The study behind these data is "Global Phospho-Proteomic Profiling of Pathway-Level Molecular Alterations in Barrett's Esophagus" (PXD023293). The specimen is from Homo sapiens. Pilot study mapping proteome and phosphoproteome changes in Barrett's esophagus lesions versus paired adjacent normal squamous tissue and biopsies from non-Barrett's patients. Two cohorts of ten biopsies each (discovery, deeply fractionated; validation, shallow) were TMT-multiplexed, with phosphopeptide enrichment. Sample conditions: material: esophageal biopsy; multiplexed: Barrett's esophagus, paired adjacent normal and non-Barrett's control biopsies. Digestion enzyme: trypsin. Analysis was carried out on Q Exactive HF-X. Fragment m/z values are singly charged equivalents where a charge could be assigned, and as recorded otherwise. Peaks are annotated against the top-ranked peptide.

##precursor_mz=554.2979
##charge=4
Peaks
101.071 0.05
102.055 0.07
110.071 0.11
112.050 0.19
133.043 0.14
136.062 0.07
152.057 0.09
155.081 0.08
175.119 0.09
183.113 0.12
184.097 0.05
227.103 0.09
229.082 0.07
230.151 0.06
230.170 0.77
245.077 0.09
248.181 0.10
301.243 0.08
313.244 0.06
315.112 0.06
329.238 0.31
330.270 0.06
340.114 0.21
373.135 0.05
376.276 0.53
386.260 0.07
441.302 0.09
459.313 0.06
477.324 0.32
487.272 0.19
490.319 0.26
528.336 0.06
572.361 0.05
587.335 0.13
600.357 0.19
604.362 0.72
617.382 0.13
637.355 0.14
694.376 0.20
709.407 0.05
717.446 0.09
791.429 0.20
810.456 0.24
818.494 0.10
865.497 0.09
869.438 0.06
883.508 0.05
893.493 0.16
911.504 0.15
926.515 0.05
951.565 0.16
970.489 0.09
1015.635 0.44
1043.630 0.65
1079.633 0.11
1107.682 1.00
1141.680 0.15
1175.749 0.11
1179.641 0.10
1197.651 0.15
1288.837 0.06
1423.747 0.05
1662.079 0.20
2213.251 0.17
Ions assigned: 376.276: y(1), 477.324: y(2), 637.355: y(3), 694.376: y(4), 791.429: y(5), 1197.651: b(9), 1423.747: b(11), 869.438: b(14)++, 459.313: y(2)-H2O, 1179.641: b(9)-H2O, 102.055: immonium E, 133.043: immonium C(cam), 230.170: intact tag
Best match: VPEPGC[Carbamidomethyl]TK[TMT6plex]VPEPGC[Carbamidomethyl]TK[TMT6plex]
How sure: 0.90
Molecular formula: C90[13C]8H162N22[15N]2O29S2 | Calculated monoisotopic mass: 2213.1590 Da | Mass error: +1.6 ppm | Cleavages seen: 6 of 15 | Source protein: Small proline-rich protein 3 (SPRR3, Q9UBC9) | Taxon: Homo sapiens | Precursor neutral mass: 2213.162 Da | Residues the ladder does not order: V1-V9, P10-E11